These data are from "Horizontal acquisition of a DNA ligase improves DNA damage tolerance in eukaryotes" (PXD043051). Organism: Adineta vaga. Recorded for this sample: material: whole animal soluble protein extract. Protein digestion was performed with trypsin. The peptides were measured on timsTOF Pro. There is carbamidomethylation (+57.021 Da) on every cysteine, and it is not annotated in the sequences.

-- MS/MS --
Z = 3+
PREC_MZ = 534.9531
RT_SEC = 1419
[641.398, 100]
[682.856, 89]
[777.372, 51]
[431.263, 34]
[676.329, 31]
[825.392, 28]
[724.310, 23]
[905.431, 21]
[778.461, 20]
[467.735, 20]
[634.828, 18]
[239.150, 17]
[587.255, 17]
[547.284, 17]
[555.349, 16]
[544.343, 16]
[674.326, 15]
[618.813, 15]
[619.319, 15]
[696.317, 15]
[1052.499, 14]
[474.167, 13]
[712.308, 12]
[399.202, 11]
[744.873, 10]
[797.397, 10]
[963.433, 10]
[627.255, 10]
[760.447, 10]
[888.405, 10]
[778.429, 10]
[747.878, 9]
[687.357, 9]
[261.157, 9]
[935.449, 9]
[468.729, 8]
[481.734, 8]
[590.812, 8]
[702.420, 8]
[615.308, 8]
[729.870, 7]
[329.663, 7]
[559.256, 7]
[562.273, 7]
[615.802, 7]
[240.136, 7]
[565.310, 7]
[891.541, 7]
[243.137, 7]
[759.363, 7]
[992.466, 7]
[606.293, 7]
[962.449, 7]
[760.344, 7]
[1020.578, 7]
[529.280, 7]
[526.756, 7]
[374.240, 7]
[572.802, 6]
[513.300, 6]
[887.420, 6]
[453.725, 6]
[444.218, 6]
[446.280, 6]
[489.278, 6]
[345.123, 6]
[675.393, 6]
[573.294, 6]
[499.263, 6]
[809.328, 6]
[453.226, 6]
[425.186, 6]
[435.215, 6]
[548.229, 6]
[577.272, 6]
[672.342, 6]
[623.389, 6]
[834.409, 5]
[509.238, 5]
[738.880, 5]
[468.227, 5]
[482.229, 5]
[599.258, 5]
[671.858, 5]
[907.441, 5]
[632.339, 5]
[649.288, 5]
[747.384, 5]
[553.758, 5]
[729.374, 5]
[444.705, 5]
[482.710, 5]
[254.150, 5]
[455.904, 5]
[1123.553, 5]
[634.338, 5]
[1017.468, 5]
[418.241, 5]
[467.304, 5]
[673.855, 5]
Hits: unknown
Observed mass: 1601.837 Da